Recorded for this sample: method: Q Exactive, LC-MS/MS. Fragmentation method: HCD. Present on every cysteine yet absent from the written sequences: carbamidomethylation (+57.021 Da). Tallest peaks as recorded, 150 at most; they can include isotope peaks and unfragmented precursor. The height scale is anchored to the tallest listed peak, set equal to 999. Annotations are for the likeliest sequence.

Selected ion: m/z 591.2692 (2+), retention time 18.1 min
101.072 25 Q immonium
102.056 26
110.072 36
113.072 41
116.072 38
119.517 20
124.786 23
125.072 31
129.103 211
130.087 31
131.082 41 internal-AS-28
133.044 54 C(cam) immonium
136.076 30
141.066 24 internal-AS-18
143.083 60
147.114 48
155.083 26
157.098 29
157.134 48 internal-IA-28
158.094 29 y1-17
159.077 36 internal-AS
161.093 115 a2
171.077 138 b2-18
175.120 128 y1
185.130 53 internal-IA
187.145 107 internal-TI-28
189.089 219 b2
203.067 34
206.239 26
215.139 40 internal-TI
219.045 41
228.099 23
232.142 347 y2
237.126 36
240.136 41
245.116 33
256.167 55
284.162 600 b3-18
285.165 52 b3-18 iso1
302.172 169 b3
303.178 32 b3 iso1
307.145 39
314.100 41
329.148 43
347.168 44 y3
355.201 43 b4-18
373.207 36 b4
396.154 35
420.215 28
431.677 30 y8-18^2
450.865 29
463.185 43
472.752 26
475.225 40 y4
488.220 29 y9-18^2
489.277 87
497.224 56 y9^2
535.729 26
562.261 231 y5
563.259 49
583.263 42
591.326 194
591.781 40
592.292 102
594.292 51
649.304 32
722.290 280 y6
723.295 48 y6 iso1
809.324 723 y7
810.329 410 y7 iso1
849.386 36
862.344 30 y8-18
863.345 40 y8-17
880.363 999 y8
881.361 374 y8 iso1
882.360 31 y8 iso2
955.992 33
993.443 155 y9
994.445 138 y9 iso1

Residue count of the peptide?
11 residues long.

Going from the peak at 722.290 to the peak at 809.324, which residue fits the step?
gap=87.034; residue=serine (S); residue mass=87.032

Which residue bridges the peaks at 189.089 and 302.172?
The spacing comes out at 113.083. That corresponds to leucine or isoleucine (L/I), residue mass 113.084.

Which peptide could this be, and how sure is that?
1. STIASCSQDGR [secure]